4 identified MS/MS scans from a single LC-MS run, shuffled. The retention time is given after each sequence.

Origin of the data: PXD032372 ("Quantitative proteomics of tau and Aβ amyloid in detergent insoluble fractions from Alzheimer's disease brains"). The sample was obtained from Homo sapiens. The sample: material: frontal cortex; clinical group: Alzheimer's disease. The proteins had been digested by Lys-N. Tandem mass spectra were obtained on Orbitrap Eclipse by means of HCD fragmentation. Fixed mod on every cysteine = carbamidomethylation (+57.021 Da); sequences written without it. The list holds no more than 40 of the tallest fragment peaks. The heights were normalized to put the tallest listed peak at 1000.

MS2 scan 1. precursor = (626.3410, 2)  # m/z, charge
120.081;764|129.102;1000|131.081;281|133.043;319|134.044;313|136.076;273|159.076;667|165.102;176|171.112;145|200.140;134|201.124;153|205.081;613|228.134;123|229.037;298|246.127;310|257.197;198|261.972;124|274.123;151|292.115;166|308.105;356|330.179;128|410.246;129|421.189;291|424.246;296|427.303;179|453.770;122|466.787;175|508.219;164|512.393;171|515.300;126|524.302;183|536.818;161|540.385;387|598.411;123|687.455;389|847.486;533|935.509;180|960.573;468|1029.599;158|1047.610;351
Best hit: KKAVIFCLSAD
How sure: 99%
Assigned peaks:
Imm-F 120.081
internal SA 159.076
y(2) 205.081
b(7) 847.486
b(8) 960.573
b(6) 687.455
b(5) 540.385
internal FC 308.105
b(9) 1047.610
Imm-C(cam) 133.043
y(1) 134.044
internal CL-CO 246.127
b(7) 2+ 424.246
internal IFC 421.189
internal SA-CO 131.081
b(2) 257.197
b(9) 2+ 524.302
b(4) 427.303
a(5) 512.393
y(3) 292.115
internal FCLS 508.219
b(9)-H2O 1029.599
internal LS 201.124
internal CL 274.123
internal AV 171.112
internal KA 200.140
b(9)-H2O 2+ 515.300
Retention time: 55.6 min

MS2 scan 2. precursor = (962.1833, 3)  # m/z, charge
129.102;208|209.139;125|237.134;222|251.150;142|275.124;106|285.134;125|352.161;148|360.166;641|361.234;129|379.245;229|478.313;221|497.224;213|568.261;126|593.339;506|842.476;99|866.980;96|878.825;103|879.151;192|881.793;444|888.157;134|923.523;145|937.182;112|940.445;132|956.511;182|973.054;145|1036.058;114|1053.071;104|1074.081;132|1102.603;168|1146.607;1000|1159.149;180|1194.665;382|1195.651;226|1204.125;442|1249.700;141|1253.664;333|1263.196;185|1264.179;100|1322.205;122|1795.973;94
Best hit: KLHVDPENFRLLGNVLVCVLAHHFG
How sure: 99%
Assigned peaks:
y(20) 2+ 1146.607
y(3) 360.166
b(5) 593.339
y(23) 3+ 881.793
y(21) 2+ 1204.125
b(21) 2+ 1194.665
y(22) 2+ 1253.664
b(3) 379.245
internal HV 237.134
b(4) 478.313
y(4) 497.224
b(22) 2+ 1263.196
parent-NH3 3+ 956.511
b(20) 2+ 1159.149
b(19) 2+ 1102.603
internal HVD 352.161
b(16) 2+ 923.523
b(17) 2+ 973.054
internal LH 251.150
y(8) 940.445
b(3)-H2O 361.234
y(5) 568.261
internal HV-CO 209.139
internal HF 285.134
internal HH 275.124
b(18) 2+ 1053.071
b(15) 2+ 866.980
Retention time: 105.1 min

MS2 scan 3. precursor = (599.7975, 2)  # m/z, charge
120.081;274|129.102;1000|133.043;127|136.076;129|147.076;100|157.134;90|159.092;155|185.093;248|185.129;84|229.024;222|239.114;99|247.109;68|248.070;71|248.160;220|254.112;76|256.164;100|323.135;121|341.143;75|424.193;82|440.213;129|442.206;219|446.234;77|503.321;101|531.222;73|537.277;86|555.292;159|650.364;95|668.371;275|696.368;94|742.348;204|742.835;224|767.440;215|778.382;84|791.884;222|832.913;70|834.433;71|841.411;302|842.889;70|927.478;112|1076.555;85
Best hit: (ac)-AASCVLLHTGQ
How sure: 99%
Assigned peaks:
y(6) 668.371
b(2) 185.093
y(4) 442.206
y(7) 767.440
y(5) 555.292
Imm-C(cam) 133.043
y(8) 927.478
y(1) 147.076
y(6)-H2O 650.364
y(5)-H2O 537.277
y(4)-H2O 424.193
b(3)-H2O 254.112
b(5) 531.222
Retention time: 77.3 min

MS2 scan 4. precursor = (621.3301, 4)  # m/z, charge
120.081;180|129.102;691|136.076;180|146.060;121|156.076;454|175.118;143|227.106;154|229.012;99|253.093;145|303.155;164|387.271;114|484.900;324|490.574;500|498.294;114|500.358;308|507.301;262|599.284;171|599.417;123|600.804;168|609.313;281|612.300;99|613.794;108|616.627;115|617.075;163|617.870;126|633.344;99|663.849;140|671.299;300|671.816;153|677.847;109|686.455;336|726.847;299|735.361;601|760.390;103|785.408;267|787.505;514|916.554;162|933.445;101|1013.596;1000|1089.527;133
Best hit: KGSPESRLSFQHDPETSVLVLR
How sure: 99%
Assigned peaks:
y(9) 1013.596
b(13) 2+ 735.361
y(7) 787.505
b(13) 3+ 490.574
y(6) 686.455
y(4) 500.358
b(13)-NH3 2+ 726.847
b(11) 2+ 609.313
y(21) 3+ 785.408
y(9) 2+ 507.301
Imm-F 120.081
b(11)-NH3 2+ 600.804
parent-NH3 4+ 617.075
y(8) 916.554
internal HD 253.093
y(1) 175.118
b(20)-NH3 2+ 1089.527
y(5) 599.417
y(9)-H2O 2+ 498.294
y(3) 387.271
b(12) 2+ 677.847
b(17)-H2O 2+ 933.445
y(11) 2+ 633.344
Retention time: 60.2 min